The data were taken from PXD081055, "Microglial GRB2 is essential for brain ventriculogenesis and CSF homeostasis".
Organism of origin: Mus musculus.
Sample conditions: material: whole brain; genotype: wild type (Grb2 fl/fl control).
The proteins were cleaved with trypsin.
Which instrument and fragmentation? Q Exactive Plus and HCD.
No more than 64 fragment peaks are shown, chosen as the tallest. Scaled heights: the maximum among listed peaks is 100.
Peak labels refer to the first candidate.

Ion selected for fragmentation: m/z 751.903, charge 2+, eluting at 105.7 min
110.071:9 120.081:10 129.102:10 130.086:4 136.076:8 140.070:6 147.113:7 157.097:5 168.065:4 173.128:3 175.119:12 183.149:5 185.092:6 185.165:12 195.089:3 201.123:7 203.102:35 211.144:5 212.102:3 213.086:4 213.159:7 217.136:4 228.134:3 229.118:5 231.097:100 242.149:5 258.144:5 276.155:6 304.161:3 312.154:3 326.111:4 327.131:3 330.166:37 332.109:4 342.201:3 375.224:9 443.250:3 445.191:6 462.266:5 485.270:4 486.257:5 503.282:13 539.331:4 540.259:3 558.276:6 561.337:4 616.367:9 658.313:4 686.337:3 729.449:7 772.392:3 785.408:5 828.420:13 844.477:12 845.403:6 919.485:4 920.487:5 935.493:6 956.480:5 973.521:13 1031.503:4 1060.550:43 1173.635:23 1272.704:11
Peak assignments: 129.102: y1-H2O | 130.086: y1-NH3 | 147.113: y1 | 173.128: internal LS-CO | 185.165: internal VL-CO | 201.123: internal LS | 203.102: a2 | 213.086: b2-H2O | 213.159: internal VL | 228.134: internal QV | 229.118: internal EV | 231.097: b2 | 242.149: internal LQ | 258.144: y2-H2O | 276.155: y2 | 312.154: b3-H2O | 330.166: b3 | 332.109: internal SED | 342.201: internal EVL | 375.224: y3 | 443.250: b4 | 445.191: internal LSED | 485.270: y4-H2O | 486.257: y4-NH3 | 503.282: y4 | 616.367: y5 | 729.449: y6 | 844.477: y7 | 973.521: y8 | 1060.550: y9 | 1173.635: y10 | 1272.704: y11
Best candidate: TEVLSEDLLQVEK
Probability correct: 0.99
Next best: none
Modifications: none
Intensity explained: 71%
Bonds covered: 11 of 12
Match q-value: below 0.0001
Protein match: Rho GTPase-activating protein 44 (Arhgap44, Q5SSM3)
Protein positions: 22-34
Taxon: Mus musculus
Neutral mass: 1501.791 Da